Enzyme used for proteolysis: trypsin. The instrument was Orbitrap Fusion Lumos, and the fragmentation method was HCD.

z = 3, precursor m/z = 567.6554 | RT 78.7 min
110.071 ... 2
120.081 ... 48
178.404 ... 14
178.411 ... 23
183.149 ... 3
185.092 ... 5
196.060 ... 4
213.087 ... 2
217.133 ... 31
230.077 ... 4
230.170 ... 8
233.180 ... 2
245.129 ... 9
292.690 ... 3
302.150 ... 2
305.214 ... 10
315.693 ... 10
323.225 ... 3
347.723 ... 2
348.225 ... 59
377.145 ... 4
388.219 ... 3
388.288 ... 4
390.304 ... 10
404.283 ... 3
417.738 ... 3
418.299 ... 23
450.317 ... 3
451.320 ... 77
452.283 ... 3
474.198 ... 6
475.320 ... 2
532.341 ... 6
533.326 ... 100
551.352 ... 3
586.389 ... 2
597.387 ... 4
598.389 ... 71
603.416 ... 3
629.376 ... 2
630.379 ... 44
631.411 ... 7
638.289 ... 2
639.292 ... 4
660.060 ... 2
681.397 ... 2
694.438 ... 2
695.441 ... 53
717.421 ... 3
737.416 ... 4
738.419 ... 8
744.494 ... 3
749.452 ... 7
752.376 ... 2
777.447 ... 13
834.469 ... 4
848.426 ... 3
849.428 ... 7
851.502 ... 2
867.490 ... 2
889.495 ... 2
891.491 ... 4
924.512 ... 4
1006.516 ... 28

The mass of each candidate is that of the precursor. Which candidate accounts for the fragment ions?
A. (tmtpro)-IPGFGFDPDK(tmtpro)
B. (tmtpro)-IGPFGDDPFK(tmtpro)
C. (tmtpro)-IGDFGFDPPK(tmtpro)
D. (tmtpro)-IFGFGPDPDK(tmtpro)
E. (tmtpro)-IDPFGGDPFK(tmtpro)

E. Matched b and y ions per candidate: 2 for A, 8 for B, 4 for C, 2 for D and 13 for E.

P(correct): 99%
Explained peaks:
  533.326 b2
  451.320 y1
  598.389 y2
  348.225 y3++
  695.441 y3
  120.081 imm. F
  630.379 b3
  217.133 int. PF-CO
  1006.516 b7
  418.299 b1
  777.447 b4
  305.214 intact tag
  390.304 a1
  245.129 int. PF
  749.452 a4
  474.198 int. PFGGD
  185.092 int. DP-CO
  891.491 b6
  377.145 int. FGGD
  834.469 b5
  924.512 y6
  230.077 int. GGD
  302.150 int. PFG
  213.087 int. DP
  867.490 y5